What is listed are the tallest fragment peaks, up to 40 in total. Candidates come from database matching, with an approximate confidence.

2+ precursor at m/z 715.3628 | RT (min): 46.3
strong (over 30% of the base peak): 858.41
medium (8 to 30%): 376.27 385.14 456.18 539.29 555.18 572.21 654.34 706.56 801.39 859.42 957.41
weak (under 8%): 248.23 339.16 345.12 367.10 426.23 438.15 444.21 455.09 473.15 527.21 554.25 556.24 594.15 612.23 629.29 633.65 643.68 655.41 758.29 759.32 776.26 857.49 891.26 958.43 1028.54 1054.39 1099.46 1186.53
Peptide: QDSAAVGFDYK(+229.16)
How sure: 0.99
Other candidates: none in contention
Modified residues: a TMT 6/10/11-plex tag on K11
Theoretical neutral mass: 1428.7088 Da
Error: +1.6 ppm
Matched intensity: 90%
Bond coverage: 9 of 10
From protein: Src substrate cortactin (CTTN, Q14247)
Position in protein: 280-290
Protein's organism: Homo sapiens
Neutral mass: 1428.711 Da
Interpreted peaks: [(858.41, "y(5)+"), (957.41, "y(6)+"), (654.34, "y(3)+"), (456.18, "b(5)-NH3+"), (706.56, "precursor-H2O++"), (859.42, "y(5)+ 13C"), (801.39, "y(4)+"), (539.29, "y(2)+"), (572.21, "b(6)+"), (555.18, "b(6)-NH3+"), (385.14, "b(4)-NH3+"), (376.27, "y(1)+"), (1028.54, "y(7)+"), (554.25, "b(6)-H2O+"), (473.15, "b(5)+"), (958.43, "y(6)+ 13C"), (612.23, "b(7)-NH3+"), (776.26, "b(8)+"), (891.26, "b(9)+"), (759.32, "b(8)-NH3+"), (556.24, "b(6)-NH3+ 13C"), (1186.53, "y(9)+"), (1099.46, "y(8)+"), (629.29, "b(7)+"), (1054.39, "b(10)+"), (655.41, "y(3)+ 13C"), (758.29, "b(8)-H2O+"), (455.09, "b(5)-H2O+")]

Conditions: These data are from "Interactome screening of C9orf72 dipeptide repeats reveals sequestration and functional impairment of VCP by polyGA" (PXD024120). Species sampled: Homo sapiens. Conditions of this sample: strain: HEK293T; material: cells; extract: streptavidin pull-down of biotinylated proteins; mixed conditions: BioID2 alone, BioID2-polyGP, -polyGA, -polyPA, -polyGR, -polyPR, pools. Protein digestion was performed with trypsin. Data were collected with CID fragmentation on Orbitrap Fusion Lumos. Fragments were measured at unit resolution, so match them within 0.5 m/z.